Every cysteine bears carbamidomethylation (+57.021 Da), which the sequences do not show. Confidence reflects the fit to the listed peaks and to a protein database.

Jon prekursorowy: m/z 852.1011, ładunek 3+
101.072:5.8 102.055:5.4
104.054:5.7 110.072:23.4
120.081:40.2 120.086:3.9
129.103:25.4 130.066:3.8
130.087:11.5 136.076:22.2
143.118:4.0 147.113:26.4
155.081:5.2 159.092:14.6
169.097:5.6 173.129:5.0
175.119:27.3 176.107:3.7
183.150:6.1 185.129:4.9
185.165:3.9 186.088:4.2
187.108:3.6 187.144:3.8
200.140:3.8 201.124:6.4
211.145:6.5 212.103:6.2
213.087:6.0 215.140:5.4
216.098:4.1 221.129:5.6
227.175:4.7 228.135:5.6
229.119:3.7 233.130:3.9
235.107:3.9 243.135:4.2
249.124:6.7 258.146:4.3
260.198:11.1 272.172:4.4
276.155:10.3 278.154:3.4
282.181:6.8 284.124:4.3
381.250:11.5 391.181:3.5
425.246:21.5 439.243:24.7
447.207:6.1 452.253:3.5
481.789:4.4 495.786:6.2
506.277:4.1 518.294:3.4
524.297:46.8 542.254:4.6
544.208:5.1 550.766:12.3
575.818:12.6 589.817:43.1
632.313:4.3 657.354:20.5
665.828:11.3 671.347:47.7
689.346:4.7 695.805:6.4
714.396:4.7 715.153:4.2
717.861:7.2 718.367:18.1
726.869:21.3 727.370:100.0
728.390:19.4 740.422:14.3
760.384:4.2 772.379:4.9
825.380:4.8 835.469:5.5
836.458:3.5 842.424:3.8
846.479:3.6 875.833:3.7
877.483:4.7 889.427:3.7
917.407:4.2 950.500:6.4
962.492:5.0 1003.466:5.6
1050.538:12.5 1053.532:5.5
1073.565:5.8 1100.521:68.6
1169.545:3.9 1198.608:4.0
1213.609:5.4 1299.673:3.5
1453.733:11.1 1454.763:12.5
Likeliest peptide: RNWLLGHLGMYLPNEAGLQDEK
P(correct): 99%
Mods: none | Elemental formula: C114H176N32O33S | Explained intensity: 47% | Bonds covered: 15 of 21 | Protein: Ultra-long-chain fatty acid omega-hydroxylase (CYP4F22, Q6NT55) | Location: 65-86 | Organism: Homo sapiens | Residues the ladder does not order: R1-W3, L4-G6, G17-Q19
Fragment assignments: 101.07 (Q immonium); 102.06 (E immonium); 104.05 (M immonium); 110.07 (H immonium); 129.10 (y1-H2O); 130.07 (y2-NH3(2+)); 130.09 (y1-NH3); 136.08 (Y immonium); 147.11 (y1); 159.09 (W immonium); 183.15 (LP-CO internal); 211.15 (LP internal); 212.10 (PN internal); 227.18 (LL internal); 229.12 (b3(2+)); 258.15 (y2-H2O); 276.16 (y2); 391.18 (y3); 439.24 (b7(2+)); 495.79 (b8(2+)); 524.30 (b9(2+)); 542.25 (y10-NH3(2+)); 550.77 (y10(2+)); 589.82 (b10(2+)); 671.35 (b11(2+)); 689.35 (y6); 740.42 (b6); 760.38 (y7); 877.48 (b7); 889.43 (y8); 1003.47 (y9); 1073.57 (b19-H2O(2+)); 1100.52 (y10); 1213.61 (y11); 1454.76 (b12)

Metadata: The sample originates from Homo sapiens. Sample details: material: bladder tissue; method: LC-MS/MS, Q Exactive HF. Proteolysis was carried out with trypsin. Fragmentation: HCD.